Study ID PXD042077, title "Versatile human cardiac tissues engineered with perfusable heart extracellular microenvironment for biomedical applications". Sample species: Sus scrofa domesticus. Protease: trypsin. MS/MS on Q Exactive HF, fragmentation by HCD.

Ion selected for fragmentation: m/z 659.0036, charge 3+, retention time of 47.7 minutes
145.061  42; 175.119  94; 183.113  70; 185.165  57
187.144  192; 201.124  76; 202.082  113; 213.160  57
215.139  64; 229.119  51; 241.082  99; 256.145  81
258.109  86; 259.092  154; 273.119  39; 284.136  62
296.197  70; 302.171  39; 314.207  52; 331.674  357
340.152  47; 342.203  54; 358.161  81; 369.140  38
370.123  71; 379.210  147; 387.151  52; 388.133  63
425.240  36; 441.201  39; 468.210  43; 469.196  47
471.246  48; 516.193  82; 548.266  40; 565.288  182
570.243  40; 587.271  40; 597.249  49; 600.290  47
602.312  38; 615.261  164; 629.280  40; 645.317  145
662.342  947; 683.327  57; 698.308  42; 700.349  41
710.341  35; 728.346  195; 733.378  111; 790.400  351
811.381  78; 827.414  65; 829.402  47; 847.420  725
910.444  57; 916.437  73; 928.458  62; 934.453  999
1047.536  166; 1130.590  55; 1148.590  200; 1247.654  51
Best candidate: GAEEEVLVTLSGGAPWGFR 99%
Molecular formula: C89H135N23O28 | Theoretical neutral mass: 1973.9847 Da | Precursor mass error: +2.2 ppm | Intensity explained: 90% | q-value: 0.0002 | Order not fixed by the main ion series: G1-E3, G17-F18
Annotation:
* 175.119 = y1
* 379.210 = y3
* 565.288 = y4
* 662.342 = y5
* 331.674 = y5++
* 733.378 = y6
* 790.400 = y7
* 847.420 = y8
* 934.453 = y9
* 1047.536 = y10
* 1148.590 = y11
* 1247.654 = y12
* 258.109 = b3
* 387.151 = b4
* 516.193 = b5
* 615.261 = b6
* 728.346 = b7
* 827.414 = b8
* 928.458 = b9
* 548.266 = y4-NH3
* 645.317 = y5-NH3
* 916.437 = y9-H2O
* 369.140 = b4-H2O
* 597.249 = b6-H2O
* 710.341 = b7-H2O
* 910.444 = b9-H2O
* 587.271 = a6
* 700.349 = a7
* 145.061 = internal SG
* 183.113 = internal VT-H2O
* 185.165 = internal VL-CO
* 187.144 = internal TL-CO
* 201.124 = internal VT
* 202.082 = internal SGG
* 213.160 = internal VL
* 215.139 = internal TL
* 229.119 = internal EV
* 241.082 = internal EE-H2O
* 259.092 = internal EE
* 273.119 = internal SGGA
* 296.197 = internal LVT-H2O
* 302.171 = internal TLS
* 314.207 = internal LVT
* 340.152 = internal EEV-H2O
* 342.203 = internal EVL
* 358.161 = internal EEV
* 370.123 = internal EEE-H2O
* 388.133 = internal EEE
* 471.246 = internal EEVL